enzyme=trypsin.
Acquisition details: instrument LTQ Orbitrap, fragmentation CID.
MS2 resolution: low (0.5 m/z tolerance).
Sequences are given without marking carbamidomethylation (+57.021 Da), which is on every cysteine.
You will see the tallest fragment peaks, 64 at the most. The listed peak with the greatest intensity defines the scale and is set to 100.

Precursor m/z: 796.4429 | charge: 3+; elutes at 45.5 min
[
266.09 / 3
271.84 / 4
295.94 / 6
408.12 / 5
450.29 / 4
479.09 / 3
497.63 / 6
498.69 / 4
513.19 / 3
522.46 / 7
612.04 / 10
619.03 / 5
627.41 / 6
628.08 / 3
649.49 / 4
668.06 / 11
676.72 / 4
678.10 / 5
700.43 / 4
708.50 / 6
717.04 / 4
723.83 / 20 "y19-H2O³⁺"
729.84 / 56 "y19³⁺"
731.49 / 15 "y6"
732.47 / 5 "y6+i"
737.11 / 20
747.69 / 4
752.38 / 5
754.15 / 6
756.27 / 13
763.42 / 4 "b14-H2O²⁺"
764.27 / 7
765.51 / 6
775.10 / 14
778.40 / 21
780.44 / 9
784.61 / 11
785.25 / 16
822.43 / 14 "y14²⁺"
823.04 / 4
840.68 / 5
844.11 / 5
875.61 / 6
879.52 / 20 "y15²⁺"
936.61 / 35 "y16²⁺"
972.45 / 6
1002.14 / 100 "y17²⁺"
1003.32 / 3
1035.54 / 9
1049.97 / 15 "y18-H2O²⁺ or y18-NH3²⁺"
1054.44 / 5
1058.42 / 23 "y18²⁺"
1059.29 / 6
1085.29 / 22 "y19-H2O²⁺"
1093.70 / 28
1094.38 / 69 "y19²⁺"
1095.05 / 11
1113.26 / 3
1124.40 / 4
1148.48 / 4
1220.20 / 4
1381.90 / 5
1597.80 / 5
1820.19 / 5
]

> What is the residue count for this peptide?
It contains 21 residues.

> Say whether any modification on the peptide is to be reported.
No reportable modification.

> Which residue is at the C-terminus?
Lysine, written K.

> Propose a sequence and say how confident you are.
TVALMNNNIDTDQIIPKVFLK (confident)

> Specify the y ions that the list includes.
y6, y14, y15, y16, y17, y18 and y19.